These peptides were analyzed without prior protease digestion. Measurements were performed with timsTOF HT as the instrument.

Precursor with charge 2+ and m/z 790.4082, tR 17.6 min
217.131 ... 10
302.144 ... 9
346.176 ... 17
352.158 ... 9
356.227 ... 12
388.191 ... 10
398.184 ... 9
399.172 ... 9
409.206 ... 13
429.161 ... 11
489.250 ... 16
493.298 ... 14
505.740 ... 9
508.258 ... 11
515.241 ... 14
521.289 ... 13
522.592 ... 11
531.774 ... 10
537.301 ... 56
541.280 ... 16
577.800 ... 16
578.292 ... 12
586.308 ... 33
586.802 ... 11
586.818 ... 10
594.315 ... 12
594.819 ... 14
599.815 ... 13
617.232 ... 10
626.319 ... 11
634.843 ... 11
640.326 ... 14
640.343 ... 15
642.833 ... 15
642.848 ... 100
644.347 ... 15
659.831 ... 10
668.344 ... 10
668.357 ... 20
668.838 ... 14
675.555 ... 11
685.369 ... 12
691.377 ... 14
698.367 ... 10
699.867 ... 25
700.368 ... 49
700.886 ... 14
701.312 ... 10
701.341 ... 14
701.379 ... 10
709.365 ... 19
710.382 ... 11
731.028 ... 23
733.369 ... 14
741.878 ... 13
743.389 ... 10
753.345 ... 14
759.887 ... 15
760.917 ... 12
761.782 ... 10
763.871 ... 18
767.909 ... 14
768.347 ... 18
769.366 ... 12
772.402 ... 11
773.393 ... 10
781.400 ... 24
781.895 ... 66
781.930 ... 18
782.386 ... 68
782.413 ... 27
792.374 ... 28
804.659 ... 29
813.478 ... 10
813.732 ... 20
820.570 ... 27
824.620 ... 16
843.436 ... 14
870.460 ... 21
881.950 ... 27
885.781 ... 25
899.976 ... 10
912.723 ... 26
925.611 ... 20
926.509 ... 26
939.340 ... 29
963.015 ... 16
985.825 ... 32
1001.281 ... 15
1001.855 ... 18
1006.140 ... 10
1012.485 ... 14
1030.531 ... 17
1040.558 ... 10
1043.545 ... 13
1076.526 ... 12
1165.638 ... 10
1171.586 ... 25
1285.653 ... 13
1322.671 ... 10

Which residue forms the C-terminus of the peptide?
Y, tyrosine.

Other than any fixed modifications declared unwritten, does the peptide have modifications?
Nope.

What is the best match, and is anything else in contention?
PFGNTHNKFKLNY
ID confidence: 99%
Other possibilities: n/a

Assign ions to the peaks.
| m/z | ion |
|---|---|
| 217.131 | a2 |
| 302.144 | b3 |
| 356.227 | int KLN |
| 398.184 | b4-H2O |
| 399.172 | b4-NH3 |
| 409.206 | y3 |
| 537.301 | y4 |
| 577.800 | b10-NH3^2 |
| 586.308 | b10^2 |
| 642.848 | b11^2 |
| 659.831 | y11-NH3^2 |
| 668.344 | y11^2 |
| 699.867 | b12^2 |
| 733.369 | y12-NH3^2 |
| 741.878 | y12^2 |
| 768.347 | b7 |
| 781.400 | p-H2O^2 |
| 781.895 | p-NH3^2 |
| 926.509 | y7 |
| 1171.586 | b10 |

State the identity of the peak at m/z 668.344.
Ion y11^2 is the peak at m/z 668.344: the last 11 residues (GNTHNKFKLNY), charge 2+.